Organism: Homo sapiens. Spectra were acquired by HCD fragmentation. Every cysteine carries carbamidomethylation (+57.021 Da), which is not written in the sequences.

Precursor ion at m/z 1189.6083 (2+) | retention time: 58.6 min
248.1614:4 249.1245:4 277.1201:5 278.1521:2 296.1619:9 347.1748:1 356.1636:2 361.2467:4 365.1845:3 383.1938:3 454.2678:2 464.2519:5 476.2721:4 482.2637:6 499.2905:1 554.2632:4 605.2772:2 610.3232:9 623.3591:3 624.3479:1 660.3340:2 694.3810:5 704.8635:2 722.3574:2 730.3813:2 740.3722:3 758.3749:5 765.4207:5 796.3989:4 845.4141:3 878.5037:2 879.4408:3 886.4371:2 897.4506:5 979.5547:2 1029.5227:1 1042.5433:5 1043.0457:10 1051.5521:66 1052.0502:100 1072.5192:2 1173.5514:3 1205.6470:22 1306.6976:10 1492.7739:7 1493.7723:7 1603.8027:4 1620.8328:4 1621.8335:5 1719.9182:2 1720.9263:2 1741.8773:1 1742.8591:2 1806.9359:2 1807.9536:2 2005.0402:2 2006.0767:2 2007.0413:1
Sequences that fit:
#1 EFPPTSVQWTPETLAAFDLTK (confidence 99%)
PTMs: none
Formula: C111H164N24O34
Theoretical neutral mass: 2377.1842 Da
Precursor mass error: +7.5 ppm
Matched intensity: 88%
From protein: BRO1 domain-containing protein BROX (BROX, Q5VW32)
Location: 357-377
Organism: Homo sapiens
Precursor neutral mass: 2377.202 Da
Order taken from the database: E1-F2, P4-T5, P11-E12, A16-F17, T20-K21
Peak identities: 248.1614 y2; 249.1245 a2; 277.1201 b2; 278.1521 internal-PPT-H2O; 296.1619 internal-PPT; 356.1636 b3-H2O; 361.2467 y3; 383.1938 internal-PPTS; 476.2721 y4; 482.2637 internal-PPTSV; 554.2632 b5-H2O; 610.3232 internal-PPTSVQ; 694.3810 y6; 730.3813 a7; 740.3722 b7-H2O; 758.3749 b7; 765.4207 y7; 878.5037 y8; 886.4371 b8; 979.5547 y9; 1042.5433 y19-H2O 2+; 1043.0457 y19-NH3 2+; 1051.5521 y19 2+; 1052.0502 y19 2+ M+1; 1072.5192 b9; 1173.5514 b10; 1205.6470 y11; 1306.6976 y12; 1492.7739 y13; 1493.7723 y13 M+1; 1603.8027 y14-NH3; 1620.8328 y14; 1621.8335 y14 M+1; 1719.9182 y15; 1720.9263 y15 M+1; 1806.9359 y16; 1807.9536 y16 M+1; 2005.0402 y18